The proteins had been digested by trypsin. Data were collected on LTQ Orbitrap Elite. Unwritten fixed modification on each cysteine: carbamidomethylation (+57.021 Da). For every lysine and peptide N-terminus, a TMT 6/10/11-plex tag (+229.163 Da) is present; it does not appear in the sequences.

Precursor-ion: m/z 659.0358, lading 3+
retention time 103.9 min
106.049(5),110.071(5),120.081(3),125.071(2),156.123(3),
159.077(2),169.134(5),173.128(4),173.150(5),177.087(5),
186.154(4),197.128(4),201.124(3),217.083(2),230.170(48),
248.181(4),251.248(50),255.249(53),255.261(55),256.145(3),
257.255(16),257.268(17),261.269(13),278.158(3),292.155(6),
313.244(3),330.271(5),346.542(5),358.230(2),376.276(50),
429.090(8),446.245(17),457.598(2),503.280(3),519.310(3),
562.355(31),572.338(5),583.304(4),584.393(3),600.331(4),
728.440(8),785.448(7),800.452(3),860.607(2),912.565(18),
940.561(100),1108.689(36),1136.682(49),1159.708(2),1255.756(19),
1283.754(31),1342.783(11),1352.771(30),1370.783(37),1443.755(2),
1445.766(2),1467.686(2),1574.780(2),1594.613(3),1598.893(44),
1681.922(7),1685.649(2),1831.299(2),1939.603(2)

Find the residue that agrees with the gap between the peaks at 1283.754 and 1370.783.
The interval measures 87.029 and matches serine (S), residue mass 87.032.

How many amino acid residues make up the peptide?
The peptide has 14 residues.

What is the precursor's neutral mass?
By the relation M = (m/z − 1.00728) × 3, M is 1974.086 Da.

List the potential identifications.
TDHKPVFSIDTVAS
Posterior probability: 0.99

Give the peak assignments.
- 106.05: y1
- 110.07: imm. H
- 120.08: imm. F
- 159.08: y2-H2O
- 177.09: y2
- 230.17: whole tag
- 292.16: b3(2+)
- 446.25: b2
- 519.31: b5(2+)
- 583.30: b3
- 912.57: a4
- 940.56: b4
- 1108.69: a6
- 1136.68: b6
- 1255.76: a7
- 1283.75: b7
- 1342.78: a8
- 1352.77: b8-H2O
- 1370.78: b8
- 1598.89: b10
- 1681.92: b11-H2O

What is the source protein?
ATP synthase subunit gamma (A0A3Q2DDK9), residues 207 to 220 (shared; other genes: 2).

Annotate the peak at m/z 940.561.
Assignment for m/z 940.561: b4, i.e. the first 4 residues (TDHK), charge 1+.